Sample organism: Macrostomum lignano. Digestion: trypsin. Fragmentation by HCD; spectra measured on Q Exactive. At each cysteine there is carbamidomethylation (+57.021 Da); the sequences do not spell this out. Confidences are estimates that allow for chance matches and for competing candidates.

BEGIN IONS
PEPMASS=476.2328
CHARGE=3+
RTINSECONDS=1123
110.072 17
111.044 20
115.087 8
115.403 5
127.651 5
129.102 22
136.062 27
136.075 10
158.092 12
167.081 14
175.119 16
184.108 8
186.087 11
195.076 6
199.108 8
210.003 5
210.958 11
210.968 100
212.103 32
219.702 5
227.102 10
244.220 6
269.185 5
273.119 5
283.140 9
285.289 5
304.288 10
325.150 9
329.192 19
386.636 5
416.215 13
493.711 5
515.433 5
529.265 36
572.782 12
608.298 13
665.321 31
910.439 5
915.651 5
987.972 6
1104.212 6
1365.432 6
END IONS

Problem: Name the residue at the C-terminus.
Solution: It is arginine (R).

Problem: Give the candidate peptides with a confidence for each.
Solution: PNASPESVCRPGR
How sure: confident, 99%

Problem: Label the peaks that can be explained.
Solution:
175.119 → y1
329.192 → y3
416.215 → y7(2+)
529.265 → y9(2+)
572.782 → y10(2+)
608.298 → y11(2+)
665.321 → y12(2+)
212.103 → b2
283.140 → b3
158.092 → y1-NH3
195.076 → b2-NH3
184.108 → a2
273.119 → internal NAS

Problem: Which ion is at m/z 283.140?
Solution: The peak at m/z 283.140 belongs to b3, i.e. the first 3 residues (PNA), charge 1+.

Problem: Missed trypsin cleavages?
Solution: Missed cleavages: none.

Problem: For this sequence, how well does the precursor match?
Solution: The theoretical value, m/z 476.2334, yields a relative error of -1.2 ppm.

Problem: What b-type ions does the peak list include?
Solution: b2 and b3.